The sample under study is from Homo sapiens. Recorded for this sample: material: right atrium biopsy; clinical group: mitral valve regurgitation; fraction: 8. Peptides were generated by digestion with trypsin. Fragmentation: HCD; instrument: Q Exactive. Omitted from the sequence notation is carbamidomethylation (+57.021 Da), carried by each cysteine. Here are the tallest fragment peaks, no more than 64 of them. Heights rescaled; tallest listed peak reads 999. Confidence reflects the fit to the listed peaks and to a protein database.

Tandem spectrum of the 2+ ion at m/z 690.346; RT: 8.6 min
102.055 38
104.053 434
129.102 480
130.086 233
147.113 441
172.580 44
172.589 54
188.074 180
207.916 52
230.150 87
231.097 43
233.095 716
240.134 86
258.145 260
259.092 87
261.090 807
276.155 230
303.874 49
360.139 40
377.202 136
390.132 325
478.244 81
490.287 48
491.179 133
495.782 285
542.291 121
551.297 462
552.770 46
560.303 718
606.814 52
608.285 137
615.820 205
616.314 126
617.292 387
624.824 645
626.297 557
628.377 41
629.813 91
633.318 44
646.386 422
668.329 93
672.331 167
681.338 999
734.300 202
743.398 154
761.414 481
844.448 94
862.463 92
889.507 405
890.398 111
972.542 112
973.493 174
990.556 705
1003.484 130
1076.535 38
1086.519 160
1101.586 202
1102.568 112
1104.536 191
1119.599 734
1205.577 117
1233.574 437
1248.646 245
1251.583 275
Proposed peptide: MEETKDRLTEK
Conf.: firm
PTMs: none
Formula: C56H98N16O22S
Calculated mass: 1378.6762 Da
Intensity explained: 85%
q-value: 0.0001
Protein match: Protein FAM210A (FAM210A, Q96ND0)
Protein positions: 247-257
Taxon: Homo sapiens
Precursor neutral mass: 1378.677 Da
Fragment assignments:
Imm-E 102.055
Imm-M 104.053
y1-H2O+ 129.102
y1-NH3+ 130.086
y1+ 147.113
internal TK 230.150
internal ET 231.097
a2+ 233.095
y2-H2O+ 258.145
internal EE 259.092
b2+ 261.090
y2+ 276.155
internal EET 360.139
y3+ 377.202
b3+ 390.132
y4+ 490.287
b4+ 491.179
y8++ 495.782
y9-H2O++ 551.297
b9++ 552.770
y9++ 560.303
b10-H2O++ 608.285
y10-H2O++ 615.820
y10-NH3++ 616.314
b10++ 617.292
y10++ 624.824
y5-H2O+ 628.377
y5+ 646.386
p-H2O++ 681.338
b6+ 734.300
y6-H2O+ 743.398
y6+ 761.414
y7+ 889.507
b7+ 890.398
y8-H2O+ 972.542
y8+ 990.556
b8+ 1003.484
a9+ 1076.535
b9-H2O+ 1086.519
y9-H2O+ 1101.586
y9-NH3+ 1102.568
b9+ 1104.536
y9+ 1119.599
a10+ 1205.577
b10+ 1233.574
y10+ 1248.646